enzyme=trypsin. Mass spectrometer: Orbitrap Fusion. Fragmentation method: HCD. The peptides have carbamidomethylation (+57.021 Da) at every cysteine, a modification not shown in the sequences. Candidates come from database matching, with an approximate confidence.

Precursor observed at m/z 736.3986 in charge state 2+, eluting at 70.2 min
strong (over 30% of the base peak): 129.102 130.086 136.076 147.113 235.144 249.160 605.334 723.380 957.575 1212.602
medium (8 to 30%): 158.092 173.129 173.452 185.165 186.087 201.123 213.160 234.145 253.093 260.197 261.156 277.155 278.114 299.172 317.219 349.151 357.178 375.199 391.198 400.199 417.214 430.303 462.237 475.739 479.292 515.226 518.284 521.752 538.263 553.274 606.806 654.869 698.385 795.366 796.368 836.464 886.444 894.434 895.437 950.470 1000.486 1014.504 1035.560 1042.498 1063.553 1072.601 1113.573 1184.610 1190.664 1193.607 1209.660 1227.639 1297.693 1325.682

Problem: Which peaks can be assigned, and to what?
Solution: 129.10 = y1-H2O | 130.09 = y1-NH3 | 136.08 = immonium Y | 147.11 = y1 | 235.14 = a2 | 253.09 = internal-HD | 260.20 = y2 | 317.22 = y3 | 400.20 = b3 | 430.30 = y4 | 479.29 = y8^2+ | 515.23 = b4 | 521.75 = b8^2+ | 605.33 = y10^2+ | 606.81 = b10^2+ | 654.87 = y11^2+ | 895.44 = b7-H2O | 957.58 = y8 | 1014.50 = a8 | 1042.50 = b8 | 1072.60 = y9 | 1184.61 = a10 | 1209.66 = y10 | 1212.60 = b10 | 1297.69 = a11 | 1325.68 = b11

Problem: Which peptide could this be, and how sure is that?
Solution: YVHDLREELGIK
Confidence: confident
Probably co-isolated: IYNALVEQYNNK (2+), giving 261.16 = y2 | 277.16 = b2 | 375.20 = y3 | 391.20 = b3 | 462.24 = b4 | 538.26 = y4 | 795.37 = y6 | 894.43 = y7